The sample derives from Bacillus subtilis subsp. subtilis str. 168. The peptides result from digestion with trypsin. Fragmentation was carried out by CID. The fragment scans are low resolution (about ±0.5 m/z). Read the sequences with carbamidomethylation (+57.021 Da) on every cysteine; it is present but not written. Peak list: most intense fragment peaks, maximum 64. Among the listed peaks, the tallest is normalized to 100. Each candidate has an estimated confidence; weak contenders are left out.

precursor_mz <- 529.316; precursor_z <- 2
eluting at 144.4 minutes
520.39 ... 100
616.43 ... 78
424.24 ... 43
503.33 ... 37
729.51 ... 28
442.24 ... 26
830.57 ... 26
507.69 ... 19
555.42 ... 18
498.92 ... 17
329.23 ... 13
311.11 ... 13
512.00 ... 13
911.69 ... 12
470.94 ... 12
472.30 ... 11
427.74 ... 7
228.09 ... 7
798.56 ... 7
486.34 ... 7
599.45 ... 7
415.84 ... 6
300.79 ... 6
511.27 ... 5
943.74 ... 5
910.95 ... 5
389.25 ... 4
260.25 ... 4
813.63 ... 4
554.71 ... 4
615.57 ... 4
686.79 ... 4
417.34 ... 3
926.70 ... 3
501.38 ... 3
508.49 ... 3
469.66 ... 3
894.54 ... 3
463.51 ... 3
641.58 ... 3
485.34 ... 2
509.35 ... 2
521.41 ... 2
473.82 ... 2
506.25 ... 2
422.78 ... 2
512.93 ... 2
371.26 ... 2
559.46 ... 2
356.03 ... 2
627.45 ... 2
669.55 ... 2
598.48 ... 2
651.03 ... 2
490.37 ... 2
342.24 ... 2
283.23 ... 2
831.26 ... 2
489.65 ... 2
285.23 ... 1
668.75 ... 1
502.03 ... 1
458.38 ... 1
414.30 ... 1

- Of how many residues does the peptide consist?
  The peptide has 9 residues.

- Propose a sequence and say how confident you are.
  - [+43.0058]-ALTILNELK [high]

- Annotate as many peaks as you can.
  b2+ at 228.09, y2+ at 260.25, b3-H2O+ at 311.11, b3+ at 329.23, y3+ at 389.25, y7++ at 415.84, b4-H2O+ at 424.24, b4+ at 442.24, y8++ at 472.30, y4-H2O+ at 485.34, y4-NH3+ at 486.34, y4+ at 503.33, parent-H2O++ at 520.39, b5+ at 555.42, y5-NH3+ at 599.45, y5+ at 616.43, y6+ at 729.51, b7+ at 798.56, y7+ at 830.57, b8-NH3+ at 894.54, b8+ at 911.69, y8-NH3+ at 926.70, y8+ at 943.74

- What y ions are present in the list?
  y2, y3, y4, y5, y6, y7 and y8.

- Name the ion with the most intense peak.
  The peak at m/z 520.39 is the ion parent-H2O++, which here means the whole peptide after loss of water.